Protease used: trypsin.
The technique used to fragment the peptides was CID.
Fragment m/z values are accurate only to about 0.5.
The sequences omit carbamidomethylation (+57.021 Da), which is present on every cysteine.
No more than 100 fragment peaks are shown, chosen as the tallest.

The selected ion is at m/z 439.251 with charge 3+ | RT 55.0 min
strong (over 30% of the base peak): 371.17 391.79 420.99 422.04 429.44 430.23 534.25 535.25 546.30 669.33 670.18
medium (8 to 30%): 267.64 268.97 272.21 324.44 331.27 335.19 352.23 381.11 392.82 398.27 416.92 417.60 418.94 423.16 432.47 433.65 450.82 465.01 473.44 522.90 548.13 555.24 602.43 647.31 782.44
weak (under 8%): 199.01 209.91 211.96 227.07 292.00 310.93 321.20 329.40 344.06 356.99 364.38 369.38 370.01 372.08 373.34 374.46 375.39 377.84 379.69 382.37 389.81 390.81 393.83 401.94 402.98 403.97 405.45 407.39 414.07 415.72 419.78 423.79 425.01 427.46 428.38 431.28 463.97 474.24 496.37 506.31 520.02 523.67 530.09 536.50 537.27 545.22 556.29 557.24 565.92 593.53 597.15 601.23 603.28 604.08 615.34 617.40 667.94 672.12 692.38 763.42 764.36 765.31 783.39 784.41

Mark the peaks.
y2 = 272.21; y4 = 534.25; y4++ = 267.64; y5 = 647.31; y5++ = 324.44; y6++ = 381.11; b5 = 555.24; b6 = 669.33; b6++ = 335.19; b7 = 782.44; b7++ = 391.79; b9++ = 522.90; y3 or b3 = 371.17; y8++ or b8++ = 473.44; y4 M+1 = 535.25; b5 M+1 = 556.29; b7 M+1 = 783.39

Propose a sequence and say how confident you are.
1. IQEALNIYVPR	90%

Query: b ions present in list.
b5, b6, b7 and b9.

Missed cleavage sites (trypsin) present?
None present.

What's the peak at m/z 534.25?
The peak at m/z 534.25 comes from y4, that is, the last 4 residues (YVPR), charge 1+.

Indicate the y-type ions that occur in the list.
y2, y4, y5 and y6.